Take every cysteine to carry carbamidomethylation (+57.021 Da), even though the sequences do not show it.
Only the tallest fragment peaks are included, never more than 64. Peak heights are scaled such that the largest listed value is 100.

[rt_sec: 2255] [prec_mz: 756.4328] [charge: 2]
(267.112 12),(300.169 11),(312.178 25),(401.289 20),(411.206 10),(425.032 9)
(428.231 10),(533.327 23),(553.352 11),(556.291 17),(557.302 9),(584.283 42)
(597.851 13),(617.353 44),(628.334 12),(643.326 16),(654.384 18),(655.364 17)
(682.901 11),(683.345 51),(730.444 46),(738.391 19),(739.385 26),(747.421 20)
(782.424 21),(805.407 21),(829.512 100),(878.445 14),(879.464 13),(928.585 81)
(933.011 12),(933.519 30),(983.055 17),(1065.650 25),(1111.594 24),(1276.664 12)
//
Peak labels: 267.112 [internal EH]; 300.169 [b3-H2O]; 401.289 [y3]; 533.327 [y9 2+]; 556.291 [b10 2+]; 584.283 [b5]; 597.851 [y10 2+]; 617.353 [y5]; 654.384 [y11 2+]; 682.901 [y12 2+]; 683.345 [b6]; 730.444 [y6]; 747.421 [precursor-H2O 2+]; 782.424 [b7]; 829.512 [y7]; 928.585 [y8]; 1065.650 [y9]; 1111.594 [b10]
Candidate sequences:
  FGLEHVVLTDLIR: 99%
Formula: C70H114N18O19 | Error: +0.2 ppm | Cleavages seen: 9 of 12 | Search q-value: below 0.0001 | Source protein: Aspartate--tRNA(Asp/Asn) ligase (aspS, A0A7Y4MUL5) | Protein positions: 299-311 | Taxon: Myxococcus xanthus | Measured neutral mass: 1510.851 Da

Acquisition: The sample material stems from Myxococcus xanthus. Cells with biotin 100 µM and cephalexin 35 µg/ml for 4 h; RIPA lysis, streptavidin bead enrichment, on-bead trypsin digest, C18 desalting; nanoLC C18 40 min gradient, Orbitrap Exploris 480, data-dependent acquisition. Experimental condition: material: cells; treatment: biotin 100 µM and cephalexin 35 µg/ml; time: 4 h; medium: 1% CTT liquid medium; extract: streptavidin enrichment of biotinylated proteins, on-bead tryptic digest. The digesting enzyme was trypsin. Instrument used: Orbitrap Exploris 480. Fragmentation used: HCD.